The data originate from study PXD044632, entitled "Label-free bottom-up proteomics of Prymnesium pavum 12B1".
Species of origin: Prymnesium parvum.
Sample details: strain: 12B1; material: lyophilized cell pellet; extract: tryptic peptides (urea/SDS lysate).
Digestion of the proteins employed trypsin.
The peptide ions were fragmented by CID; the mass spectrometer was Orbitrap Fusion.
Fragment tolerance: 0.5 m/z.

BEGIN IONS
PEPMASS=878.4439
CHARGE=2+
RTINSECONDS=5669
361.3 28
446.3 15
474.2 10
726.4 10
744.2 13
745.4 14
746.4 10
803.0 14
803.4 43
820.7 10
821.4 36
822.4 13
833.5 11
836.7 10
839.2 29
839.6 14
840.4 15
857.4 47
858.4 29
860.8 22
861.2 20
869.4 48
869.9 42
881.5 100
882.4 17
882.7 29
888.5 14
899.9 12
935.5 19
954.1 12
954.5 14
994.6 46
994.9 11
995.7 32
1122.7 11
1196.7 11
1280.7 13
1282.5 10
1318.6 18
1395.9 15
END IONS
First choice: ATSTDGTQIPYFIVSR, highly likely, 90%
Elemental formula: C78H122N20O26
Explained intensity: 40%
Protein: Prolyl endopeptidase (AB1Y20_001185, A0AB34KAI9)
Protein positions: 477-492
Neutral mass: 1754.873 Da
Annotation: 881.5 y7, 994.6 y8, 1122.7 y9, 1280.7 y11, 1395.9 y12, 745.4 b8-NH3, 857.4 b9-H2O, 954.5 b10-H2O, 361.3 b4 or y3, 869.4 precursor-H2O++, 882.4 y7 isotope